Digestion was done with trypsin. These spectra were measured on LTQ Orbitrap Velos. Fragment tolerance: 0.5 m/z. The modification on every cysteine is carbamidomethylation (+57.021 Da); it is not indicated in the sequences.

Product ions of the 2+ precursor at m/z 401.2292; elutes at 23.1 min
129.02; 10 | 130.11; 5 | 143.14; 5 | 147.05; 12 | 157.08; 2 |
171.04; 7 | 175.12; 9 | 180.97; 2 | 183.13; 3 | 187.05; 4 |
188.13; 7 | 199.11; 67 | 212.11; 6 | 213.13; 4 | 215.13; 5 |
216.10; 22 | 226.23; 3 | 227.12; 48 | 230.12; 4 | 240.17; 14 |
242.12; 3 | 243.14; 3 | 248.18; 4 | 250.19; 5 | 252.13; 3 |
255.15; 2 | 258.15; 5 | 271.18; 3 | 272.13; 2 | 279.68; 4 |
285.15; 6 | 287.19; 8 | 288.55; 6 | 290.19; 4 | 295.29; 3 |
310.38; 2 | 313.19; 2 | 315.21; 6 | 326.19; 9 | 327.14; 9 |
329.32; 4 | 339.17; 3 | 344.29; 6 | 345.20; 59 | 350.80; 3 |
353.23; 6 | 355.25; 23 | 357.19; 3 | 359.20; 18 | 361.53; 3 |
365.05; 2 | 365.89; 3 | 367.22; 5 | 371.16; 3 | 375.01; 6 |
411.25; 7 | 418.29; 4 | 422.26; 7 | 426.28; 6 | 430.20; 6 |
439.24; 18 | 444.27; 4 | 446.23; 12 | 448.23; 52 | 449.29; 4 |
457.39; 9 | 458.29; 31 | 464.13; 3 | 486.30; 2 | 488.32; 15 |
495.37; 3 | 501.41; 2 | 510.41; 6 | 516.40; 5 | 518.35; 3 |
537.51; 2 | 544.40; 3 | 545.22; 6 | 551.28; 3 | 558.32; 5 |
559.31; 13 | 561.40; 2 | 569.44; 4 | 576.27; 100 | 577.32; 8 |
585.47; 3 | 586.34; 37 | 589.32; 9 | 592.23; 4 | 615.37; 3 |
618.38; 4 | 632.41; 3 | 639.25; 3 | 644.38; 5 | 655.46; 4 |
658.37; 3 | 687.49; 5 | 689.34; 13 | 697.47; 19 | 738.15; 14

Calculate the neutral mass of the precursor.
M = (m/z − 1.00728) × 2 = 800.444 Da.

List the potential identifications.
1. NTQIPTK [0.99]

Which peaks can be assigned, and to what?
m/z 129.02: y1-H2O
m/z 147.05: y1
m/z 188.13: a2
m/z 199.11: b2-NH3
m/z 216.10: b2
m/z 248.18: y2
m/z 326.19: b3-H2O
m/z 327.14: b3-NH3
m/z 345.20: y3
m/z 439.24: b4-H2O
m/z 458.29: y4
m/z 586.34: y5
m/z 687.49: y6

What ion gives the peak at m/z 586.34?
Peak at m/z 586.34, assigned y5: the last 5 residues (QIPTK), charge 1+.

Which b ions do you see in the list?
b2.